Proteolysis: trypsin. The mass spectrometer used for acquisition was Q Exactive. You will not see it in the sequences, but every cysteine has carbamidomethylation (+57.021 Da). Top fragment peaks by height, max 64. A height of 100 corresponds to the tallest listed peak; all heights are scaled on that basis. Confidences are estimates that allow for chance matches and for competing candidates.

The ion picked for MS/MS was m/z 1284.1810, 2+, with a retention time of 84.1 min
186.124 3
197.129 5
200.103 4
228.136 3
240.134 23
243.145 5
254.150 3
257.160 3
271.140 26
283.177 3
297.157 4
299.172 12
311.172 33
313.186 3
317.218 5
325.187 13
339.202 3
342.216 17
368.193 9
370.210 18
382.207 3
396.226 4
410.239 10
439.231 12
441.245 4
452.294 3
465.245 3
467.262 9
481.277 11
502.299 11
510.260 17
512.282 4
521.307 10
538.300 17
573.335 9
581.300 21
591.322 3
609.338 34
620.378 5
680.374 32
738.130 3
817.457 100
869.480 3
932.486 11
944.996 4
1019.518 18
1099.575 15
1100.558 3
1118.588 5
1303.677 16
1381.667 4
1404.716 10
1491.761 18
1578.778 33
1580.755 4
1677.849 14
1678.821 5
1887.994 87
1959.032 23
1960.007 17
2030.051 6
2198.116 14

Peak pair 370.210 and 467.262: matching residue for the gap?
Observed difference: 97.052. Matching residue: proline (P). Residue mass: 97.053.

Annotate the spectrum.
ion	m/z
y3	317.218
y5	502.299
y6	573.335
y8	817.457
y9	932.486
y10	1019.518
y11	1118.588
y13	1303.677
y14	1404.716
y15	1491.761
y16	1578.778
y17	1677.849
y19	1887.994
y20	1959.032
y21	2030.051
y23++	1099.575
b4	299.172
b5	370.210
b6	467.262
b7	538.300
b8	609.338
b9	680.374
b8-H2O	591.322
a5	342.216
internal AAG	200.103
internal QV	228.136
internal APA	240.134
internal AAGA	271.140
internal AGAP	297.157
internal APAA	311.172
internal PAAAPI	521.307

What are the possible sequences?
VAAGAPAAAPIVSSTGQVSDPFAGQGIK, probability 0.99

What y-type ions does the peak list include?
y3, y5, y6, y8, y9, y10, y11, y13, y14, y15, y16, y17, y19, y20, y21 and y23.

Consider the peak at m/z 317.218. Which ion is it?
m/z 317.218 is assigned as y3, that is, the last 3 residues (GIK), charge 1+.

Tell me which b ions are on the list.
b4, b5, b6, b7, b8 and b9.

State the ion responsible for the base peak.
The peak at m/z 817.457 is the ion y8, which here means the last 8 residues (PFAGQGIK), charge 1+.